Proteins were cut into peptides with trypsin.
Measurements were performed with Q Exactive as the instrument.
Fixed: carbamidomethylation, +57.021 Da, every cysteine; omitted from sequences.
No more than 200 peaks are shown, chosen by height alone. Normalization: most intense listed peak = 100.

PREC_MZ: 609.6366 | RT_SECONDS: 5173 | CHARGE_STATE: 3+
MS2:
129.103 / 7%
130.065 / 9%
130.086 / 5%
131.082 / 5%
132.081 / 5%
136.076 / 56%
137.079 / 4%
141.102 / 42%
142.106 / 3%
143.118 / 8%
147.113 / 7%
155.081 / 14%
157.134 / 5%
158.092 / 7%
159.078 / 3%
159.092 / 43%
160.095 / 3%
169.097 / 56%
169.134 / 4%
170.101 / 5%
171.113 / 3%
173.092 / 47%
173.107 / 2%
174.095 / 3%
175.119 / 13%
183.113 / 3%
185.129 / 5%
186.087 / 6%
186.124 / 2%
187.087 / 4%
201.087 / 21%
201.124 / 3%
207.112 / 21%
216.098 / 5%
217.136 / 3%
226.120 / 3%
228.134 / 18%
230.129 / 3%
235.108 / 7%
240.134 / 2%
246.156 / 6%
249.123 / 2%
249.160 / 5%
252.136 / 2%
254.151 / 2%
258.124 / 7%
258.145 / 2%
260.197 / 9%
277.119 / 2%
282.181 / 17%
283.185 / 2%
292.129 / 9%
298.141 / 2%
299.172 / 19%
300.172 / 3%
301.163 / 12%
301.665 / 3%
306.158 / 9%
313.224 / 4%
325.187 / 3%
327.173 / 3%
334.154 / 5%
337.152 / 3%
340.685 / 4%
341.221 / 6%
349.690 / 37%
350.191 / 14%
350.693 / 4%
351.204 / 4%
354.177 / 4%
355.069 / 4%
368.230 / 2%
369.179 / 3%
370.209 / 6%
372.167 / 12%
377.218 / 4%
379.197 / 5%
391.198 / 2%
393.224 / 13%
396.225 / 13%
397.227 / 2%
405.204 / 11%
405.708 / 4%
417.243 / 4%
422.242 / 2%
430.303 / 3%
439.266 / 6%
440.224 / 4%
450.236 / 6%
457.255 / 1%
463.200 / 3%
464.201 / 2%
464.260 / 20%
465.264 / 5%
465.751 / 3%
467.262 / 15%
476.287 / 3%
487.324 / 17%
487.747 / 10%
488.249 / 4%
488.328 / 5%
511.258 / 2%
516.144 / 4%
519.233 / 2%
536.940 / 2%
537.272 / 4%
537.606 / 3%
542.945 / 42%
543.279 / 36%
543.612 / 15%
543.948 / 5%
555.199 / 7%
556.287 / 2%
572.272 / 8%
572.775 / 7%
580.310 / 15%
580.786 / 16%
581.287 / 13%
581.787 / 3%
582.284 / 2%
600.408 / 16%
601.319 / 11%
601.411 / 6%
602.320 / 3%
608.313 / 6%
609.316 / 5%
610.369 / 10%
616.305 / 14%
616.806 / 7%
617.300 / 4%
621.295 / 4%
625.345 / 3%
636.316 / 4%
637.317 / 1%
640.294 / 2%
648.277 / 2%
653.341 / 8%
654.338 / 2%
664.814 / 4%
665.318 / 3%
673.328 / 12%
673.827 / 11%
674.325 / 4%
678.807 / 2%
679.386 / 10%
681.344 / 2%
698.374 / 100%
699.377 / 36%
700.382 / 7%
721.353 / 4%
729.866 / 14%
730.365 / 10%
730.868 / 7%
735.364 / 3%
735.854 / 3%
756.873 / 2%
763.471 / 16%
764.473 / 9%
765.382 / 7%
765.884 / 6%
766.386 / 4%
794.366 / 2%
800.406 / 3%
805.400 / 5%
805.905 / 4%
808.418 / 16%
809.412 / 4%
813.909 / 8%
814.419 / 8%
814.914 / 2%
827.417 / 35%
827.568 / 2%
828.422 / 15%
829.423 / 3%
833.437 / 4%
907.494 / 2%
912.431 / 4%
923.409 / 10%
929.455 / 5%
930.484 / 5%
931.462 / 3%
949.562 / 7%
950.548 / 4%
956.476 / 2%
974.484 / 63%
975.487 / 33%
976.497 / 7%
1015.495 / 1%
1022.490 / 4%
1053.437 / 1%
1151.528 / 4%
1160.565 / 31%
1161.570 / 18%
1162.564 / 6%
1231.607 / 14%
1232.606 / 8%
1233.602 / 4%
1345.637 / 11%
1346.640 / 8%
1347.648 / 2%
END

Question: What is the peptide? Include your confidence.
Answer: AEPALNAWFEPHAFAR
Conf.: 99%

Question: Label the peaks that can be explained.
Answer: 698.374 = y6 | 974.484 = y8 | 169.097 = int(PA) | 173.092 = a2 | 159.092 = imm W | 141.102 = int(PA-CO) | 542.945 = y14(3+) | 349.690 = y6(2+) | 543.279 = y14(3+) 13C | 699.377 = y6 13C | 827.417 = y7 | 975.487 = y8 13C | 1160.565 = y9 | 201.087 = b2 | 464.260 = y4 | 299.172 = int(ALN) | 228.134 = int(LN) | 1161.570 = y9 13C | 282.181 = int(PAL) | 580.786 = y9(2+) | 543.612 = y14(3+) 13C2 | 828.422 = y7 13C | 467.262 = int(PALNA) | 350.191 = y6(2+) 13C | 616.305 = y10(2+) | 1231.607 = y10 | 729.866 = y12(2+) | 396.225 = int(PALN) | 393.224 = y3 | 581.287 = y9(2+) 13C | 175.119 = y1 | 673.328 = y11(2+) | 372.167 = int(NAW) | 301.163 = y5(2+) | 673.827 = y11(2+) 13C | 1345.637 = y11 | 601.319 = y5 | 405.204 = y7-H2O(2+) | 730.365 = y12(2+) 13C | 487.747 = y8(2+) | 306.158 = int(PHA) | 1232.606 = y10 13C | 653.341 = int(PALNAW) | 813.909 = y14(2+) | 572.272 = y9-NH3(2+) | 1346.640 = y11 13C | 616.806 = y10(2+) 13C | 765.382 = y13(2+) | 700.382 = y6 13C2 | 258.124 = int(AW) | 730.868 = y12(2+) 13C2 | 976.497 = y8 13C2 | 158.092 = y1-NH3 | 572.775 = y9-NH3(2+) 13C | 186.087 = int(NA) | 1162.564 = y9 13C2 | 370.209 = int(ALNA) | 765.884 = y13(2+) 13C | 246.156 = y2 | 334.154 = int(WF) | 157.134 = int(AL-CO) | 185.129 = int(AL) | 805.400 = y14-NH3(2+) | 170.101 = int(PA) 13C | 543.948 = y14(3+) 13C3 | 465.264 = y4 13C | 488.249 = y8(2+) 13C | 674.325 = y11(2+) 13C2 | 350.693 = y6(2+) 13C2 | 721.353 = y12-NH3(2+) | 766.386 = y13(2+) 13C2 | 805.905 = y14-NH3(2+) 13C | 405.708 = y7-H2O(2+) 13C | 664.814 = y11-NH3(2+) | 1233.602 = y10 13C2 | 174.095 = a2 13C | 463.200 = int(WFE) | 160.095 = imm W 13C | 665.318 = y11-NH3(2+) 13C | 581.787 = y9(2+) 13C2 | 300.172 = int(ALN) 13C | 602.320 = y5 13C | 829.423 = y7 13C2 | 230.129 = int(AW-CO) | 142.106 = int(PA-CO) 13C | 301.665 = y5(2+) 13C | 369.179 = b4 | 464.201 = int(WFE) 13C | 956.476 = y8-H2O | 283.185 = int(PAL) 13C | 298.141 = b3 | 756.873 = y13-NH3(2+) | 681.344 = y6-NH3 | 519.233 = int(NAWF) | 277.119 = int(FE) | 249.123 = int(FE-CO) | 654.338 = int(PALNAW) 13C | 582.284 = y9(2+) 13C3 | 397.227 = int(PALN) 13C | 1347.648 = y11 13C2